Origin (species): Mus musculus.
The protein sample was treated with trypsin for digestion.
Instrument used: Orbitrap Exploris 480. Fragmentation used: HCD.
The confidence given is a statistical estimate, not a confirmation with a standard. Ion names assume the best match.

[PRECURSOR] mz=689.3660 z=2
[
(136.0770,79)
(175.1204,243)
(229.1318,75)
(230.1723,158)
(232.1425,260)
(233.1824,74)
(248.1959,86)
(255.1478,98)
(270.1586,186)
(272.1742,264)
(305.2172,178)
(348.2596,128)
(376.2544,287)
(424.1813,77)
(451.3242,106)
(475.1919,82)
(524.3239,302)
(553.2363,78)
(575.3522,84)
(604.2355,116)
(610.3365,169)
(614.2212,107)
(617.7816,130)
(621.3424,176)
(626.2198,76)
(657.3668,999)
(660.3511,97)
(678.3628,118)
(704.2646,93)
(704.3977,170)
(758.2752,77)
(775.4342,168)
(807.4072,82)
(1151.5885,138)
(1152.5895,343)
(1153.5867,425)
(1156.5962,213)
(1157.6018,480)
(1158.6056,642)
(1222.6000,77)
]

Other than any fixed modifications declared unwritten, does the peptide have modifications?
Yes, modified as follows: a TMTpro tag on the N-terminus and oxidation on M8.

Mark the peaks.
- 175.1204: y1
- 255.1478: y2-NH3
- 272.1742: y2
- 305.2172: tag ion
- 348.2596: a1
- 376.2544: b1
- 575.3522: b3
- 610.3365: y6-CH4SO
- 657.3668: parent-CH4SO 2+
- 704.3977: b4
- 775.4342: b5

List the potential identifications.
(tmtpro)-AAQEAPSM(ox)PR 99%

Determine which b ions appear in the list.
b1, b3, b4 and b5.

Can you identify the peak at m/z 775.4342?
The peak at m/z 775.4342 is b5: the first 5 residues (AAQEA), charge 1+.

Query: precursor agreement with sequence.
The m/z calculates to 689.3594, so the error is +9.5 ppm.

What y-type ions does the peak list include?
y1 and y2.